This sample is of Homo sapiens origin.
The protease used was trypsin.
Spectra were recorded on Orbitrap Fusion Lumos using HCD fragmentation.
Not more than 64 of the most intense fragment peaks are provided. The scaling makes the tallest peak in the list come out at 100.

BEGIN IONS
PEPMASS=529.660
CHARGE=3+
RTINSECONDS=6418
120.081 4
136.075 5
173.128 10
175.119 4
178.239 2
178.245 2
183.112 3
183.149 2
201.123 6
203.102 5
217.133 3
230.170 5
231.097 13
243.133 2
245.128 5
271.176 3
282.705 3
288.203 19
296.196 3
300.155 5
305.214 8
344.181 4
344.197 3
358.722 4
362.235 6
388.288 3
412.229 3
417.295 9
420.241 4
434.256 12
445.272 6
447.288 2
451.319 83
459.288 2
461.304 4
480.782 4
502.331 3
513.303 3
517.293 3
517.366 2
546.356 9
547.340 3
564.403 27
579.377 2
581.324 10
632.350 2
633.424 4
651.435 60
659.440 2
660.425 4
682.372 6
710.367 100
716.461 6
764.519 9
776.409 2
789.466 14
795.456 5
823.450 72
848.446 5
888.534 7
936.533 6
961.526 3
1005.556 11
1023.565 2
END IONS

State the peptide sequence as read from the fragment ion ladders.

Given a precursor m/z of 529.660 and a charge of 3+, the neutral mass equals 1585.958 Da.

From the C-terminus, the y series, with water plus one proton (19.018) as its origin:
y1 451.319: +432.301 = K(+304.21)
y2 564.403: +113.084 = L/I
y3 651.435: +87.032 = S
y4 764.519: +113.084 = L/I
MH+ minus the last y ion: 822.45 = a gap (residues unknown)

b series, N-terminal residue first, counted from a proton (1.007):
b1 434.256: +433.249 = E with the terminal +304.21
b2 581.324: +147.068 = F
b3 710.367: +129.043 = E
b4 823.450: +113.083 = L/I
b5 936.533: +113.083 = L/I
b6 1023.565: +87.032 = S
Taking water and the last b ion from MH+ leaves 545.39 = maybe K(+304.21) + L/I; order not shown

The matched peptide reads [TMTpro]-EFEIISLK[TMTpro] and has a calculated mass of 1585.958 Da. The steps do not tell L from I, so the letters chosen there are not shown by the ladders.

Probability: 0.99
Annotation: 120.08 is F immonium; 173.13 is int. IS-CO; 183.11 is int. IS-H2O; 201.12 is int. IS; 243.13 is int. EI; 282.71 is y2^2; 305.21 is whole tag; 434.26 is b1; 451.32 is y1; 564.40 is y2; 581.32 is b2; 633.42 is y3-H2O; 651.44 is y3; 682.37 is a3; 710.37 is b3; 764.52 is y4; 795.46 is a4; 823.45 is b4; 936.53 is b5; 1005.56 is b6-H2O; 1023.57 is b6